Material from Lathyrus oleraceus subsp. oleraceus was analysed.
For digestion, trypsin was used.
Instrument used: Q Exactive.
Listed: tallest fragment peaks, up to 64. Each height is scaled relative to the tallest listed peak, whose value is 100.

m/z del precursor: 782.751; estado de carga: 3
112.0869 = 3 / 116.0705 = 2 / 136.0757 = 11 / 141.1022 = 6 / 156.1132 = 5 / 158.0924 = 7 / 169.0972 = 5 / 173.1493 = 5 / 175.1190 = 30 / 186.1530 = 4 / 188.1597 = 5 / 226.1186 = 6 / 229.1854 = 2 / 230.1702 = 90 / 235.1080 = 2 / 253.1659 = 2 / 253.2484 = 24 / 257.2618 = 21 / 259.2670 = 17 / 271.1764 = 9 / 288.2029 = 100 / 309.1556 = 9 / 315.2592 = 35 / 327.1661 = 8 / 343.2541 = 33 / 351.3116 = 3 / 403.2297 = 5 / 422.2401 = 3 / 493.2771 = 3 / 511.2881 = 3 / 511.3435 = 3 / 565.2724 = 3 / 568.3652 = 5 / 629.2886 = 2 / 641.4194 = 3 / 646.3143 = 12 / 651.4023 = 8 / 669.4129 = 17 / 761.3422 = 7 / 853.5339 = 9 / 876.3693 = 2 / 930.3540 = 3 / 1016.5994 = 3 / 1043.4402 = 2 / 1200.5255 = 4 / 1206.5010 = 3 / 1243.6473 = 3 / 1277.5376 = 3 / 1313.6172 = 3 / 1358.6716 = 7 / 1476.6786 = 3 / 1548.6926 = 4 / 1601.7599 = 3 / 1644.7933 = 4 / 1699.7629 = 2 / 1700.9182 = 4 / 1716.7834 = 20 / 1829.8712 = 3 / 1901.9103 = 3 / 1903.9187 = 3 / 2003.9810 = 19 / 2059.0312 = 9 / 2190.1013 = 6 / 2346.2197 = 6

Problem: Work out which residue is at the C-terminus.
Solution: Arginine [R].

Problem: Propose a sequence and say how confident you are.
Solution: [TMT6plex]-LPAGTIAYLANRDDNEDLR (very strong, 99%)

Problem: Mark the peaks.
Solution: 175.1190 y1+, 288.2029 y2+, 403.2297 y3+, 646.3143 y5+, 761.3422 y6+, 876.3693 y7+, 2003.9810 y18+, 343.2541 b1+, 511.3435 b3+, 568.3652 b4+, 669.4129 b5+, 853.5339 b7+, 1016.5994 b8+, 1700.9182 b14+, 2059.0312 b17+, 158.0924 y1-NH3+, 271.1764 y2-NH3+, 629.2886 y5-NH3+, 1200.5255 y10-NH3+, 1313.6172 y11-NH3+, 1476.6786 y12-NH3+, 651.4023 b5-H2O+, 315.2592 a1+, 641.4194 a5+, 2346.2197 parent+, 141.1022 int PA-CO, 169.0972 int PA, 226.1186 int PAG, 235.1080 int AY, 327.1661 int PAGT, 511.2881 int PAGTIA, 112.0869 Imm-R-NH3, 136.0757 Imm-Y, 230.1702 whole tag

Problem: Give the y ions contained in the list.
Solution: y1, y2, y3, y5, y6, y7 and y18.

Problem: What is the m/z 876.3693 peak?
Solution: The ion at m/z 876.3693 is y7+, corresponding to the last 7 residues (DDNEDLR), charge 1+.

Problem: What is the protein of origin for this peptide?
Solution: Cupin type-1 domain-containing protein (KIW84_033460, A0A9D5B356, Pisum sativum), residues 123 to 141 (other genes whose proteins hold it: 8).

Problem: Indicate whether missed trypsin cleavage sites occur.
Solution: The missed-cleavage count is 1, with no cut after R12.